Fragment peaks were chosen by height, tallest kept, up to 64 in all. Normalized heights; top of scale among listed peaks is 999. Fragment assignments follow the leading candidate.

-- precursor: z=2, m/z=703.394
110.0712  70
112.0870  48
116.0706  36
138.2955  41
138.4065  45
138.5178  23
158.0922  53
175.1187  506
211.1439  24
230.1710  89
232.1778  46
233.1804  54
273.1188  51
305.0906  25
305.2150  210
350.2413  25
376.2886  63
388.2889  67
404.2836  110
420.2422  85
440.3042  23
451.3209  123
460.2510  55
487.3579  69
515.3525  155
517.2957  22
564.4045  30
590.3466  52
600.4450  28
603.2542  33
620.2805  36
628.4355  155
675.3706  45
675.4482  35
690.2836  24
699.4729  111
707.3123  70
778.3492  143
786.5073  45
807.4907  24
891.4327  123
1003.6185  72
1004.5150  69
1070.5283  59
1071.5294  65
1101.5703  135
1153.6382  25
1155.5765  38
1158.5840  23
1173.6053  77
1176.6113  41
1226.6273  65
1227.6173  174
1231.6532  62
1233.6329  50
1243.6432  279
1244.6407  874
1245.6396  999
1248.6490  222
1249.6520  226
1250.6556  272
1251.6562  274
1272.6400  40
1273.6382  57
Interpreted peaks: 112.0870 imm R-NH3, 158.0922 y1-NH3, 175.1187 y1, 273.1188 y2-NH3, 305.0906 int(SC[Carbamidomethyl]G), 305.2150 tag ion, 460.2510 y4, 487.3579 a2, 515.3525 b2, 600.4450 a3, 603.2542 y5-NH3, 620.2805 y5, 628.4355 b3, 690.2836 y6-NH3, 699.4729 b4, 707.3123 y6, 778.3492 y7, 786.5073 b5, 891.4327 y8, 1004.5150 y9, 1231.6532 b9
Rank 1: [TMTpro]-PLLASC[Carbamidomethyl]GLDR
Confidence in the match: 0.99
PTMs: a TMTpro tag on the N-terminus and carbamidomethylation on C6
Calculated mass: 1404.7720 Da
Explained intensity: 29%
Protein: WD repeat-containing protein 74 (WDR74, Q6RFH5)
Location: 282-291
Residues the ladder does not order: G7-D9

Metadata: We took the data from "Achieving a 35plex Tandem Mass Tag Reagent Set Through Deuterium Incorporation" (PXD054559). This one is from Homo sapiens. Sample conditions: material: cells. Cleaved with trypsin. For these spectra the fragmentation method was HCD.